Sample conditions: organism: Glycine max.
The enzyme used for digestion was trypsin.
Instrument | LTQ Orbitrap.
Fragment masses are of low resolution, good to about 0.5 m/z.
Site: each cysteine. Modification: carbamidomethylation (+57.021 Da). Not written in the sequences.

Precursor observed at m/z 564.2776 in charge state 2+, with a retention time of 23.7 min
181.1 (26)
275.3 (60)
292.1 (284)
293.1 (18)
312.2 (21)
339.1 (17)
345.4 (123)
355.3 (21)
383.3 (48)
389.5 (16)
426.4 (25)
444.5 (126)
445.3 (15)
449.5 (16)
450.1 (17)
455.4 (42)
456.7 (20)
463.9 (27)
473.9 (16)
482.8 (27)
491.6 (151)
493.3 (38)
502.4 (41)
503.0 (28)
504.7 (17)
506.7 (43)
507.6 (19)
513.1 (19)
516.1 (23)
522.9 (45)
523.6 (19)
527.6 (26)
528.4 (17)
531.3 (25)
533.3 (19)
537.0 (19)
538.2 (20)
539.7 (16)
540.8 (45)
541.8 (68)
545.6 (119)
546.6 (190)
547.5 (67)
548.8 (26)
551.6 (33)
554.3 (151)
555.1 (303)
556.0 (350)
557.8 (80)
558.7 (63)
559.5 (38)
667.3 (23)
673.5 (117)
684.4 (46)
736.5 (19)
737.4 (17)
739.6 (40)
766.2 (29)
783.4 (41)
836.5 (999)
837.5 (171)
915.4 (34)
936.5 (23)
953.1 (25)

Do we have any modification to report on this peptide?
Negative.

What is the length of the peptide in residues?
9 amino acid residues.

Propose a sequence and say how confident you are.
1. YQYNDVGLR | 99%

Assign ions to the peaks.
b2-17: 275.3
b2: 292.1
y3: 345.4
y4-18: 426.4
y4: 444.5
y4 isotope: 445.3
b3: 455.4
precursor-18^2: 555.1
b5-17: 667.3
y6: 673.5
b5: 684.4
b6: 783.4
y7: 836.5
y7 isotope: 837.5
b8-17: 936.5

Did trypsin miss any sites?
Zero.